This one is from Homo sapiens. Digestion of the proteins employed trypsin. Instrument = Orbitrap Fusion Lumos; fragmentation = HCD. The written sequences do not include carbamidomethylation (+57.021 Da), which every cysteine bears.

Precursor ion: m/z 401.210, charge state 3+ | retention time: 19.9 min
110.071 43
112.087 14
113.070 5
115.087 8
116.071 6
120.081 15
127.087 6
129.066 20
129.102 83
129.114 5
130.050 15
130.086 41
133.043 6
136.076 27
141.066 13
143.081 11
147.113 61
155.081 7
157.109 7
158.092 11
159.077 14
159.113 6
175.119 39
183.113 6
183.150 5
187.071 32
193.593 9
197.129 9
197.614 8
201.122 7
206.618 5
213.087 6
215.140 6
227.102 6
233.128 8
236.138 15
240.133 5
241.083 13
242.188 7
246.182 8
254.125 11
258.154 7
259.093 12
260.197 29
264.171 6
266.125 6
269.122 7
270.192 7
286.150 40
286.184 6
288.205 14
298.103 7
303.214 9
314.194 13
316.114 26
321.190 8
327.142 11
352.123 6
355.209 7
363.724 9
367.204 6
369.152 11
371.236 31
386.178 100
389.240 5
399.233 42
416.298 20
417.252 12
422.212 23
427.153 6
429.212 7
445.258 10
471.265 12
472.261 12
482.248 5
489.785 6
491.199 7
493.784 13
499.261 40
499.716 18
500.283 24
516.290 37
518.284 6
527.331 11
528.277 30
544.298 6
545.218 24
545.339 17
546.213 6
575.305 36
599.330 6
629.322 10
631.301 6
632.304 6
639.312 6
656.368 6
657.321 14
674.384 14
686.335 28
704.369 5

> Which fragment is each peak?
{"147.11": "y1 +K", "260.20": "y2 +I", "389.24": "y3 +E", "518.28": "y4 +E", "575.31": "y5 +G", "386.18": "b3 +NRD", "193.59": "b3 2+", "499.26": "b4 +L", "129.10": "y1-H2O", "130.09": "y1-NH3", "242.19": "y2-H2O", "686.34": "y6-NH3", "254.13": "b2-NH3", "369.15": "b3-NH3", "471.27": "a4", "298.10": "int GEE-H2O", "316.11": "int GEE", "112.09": "imm R-NH3", "129.11": "imm R"}

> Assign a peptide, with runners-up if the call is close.
NRDLQGEEIK, firm, 99%

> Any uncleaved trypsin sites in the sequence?
1, namely after R2.

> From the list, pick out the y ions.
y1, y2, y3, y4 and y5.

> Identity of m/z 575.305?
At m/z 575.305: y5, corresponding to the last 5 residues (GEEIK), charge 1+.

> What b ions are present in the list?
b3 and b4.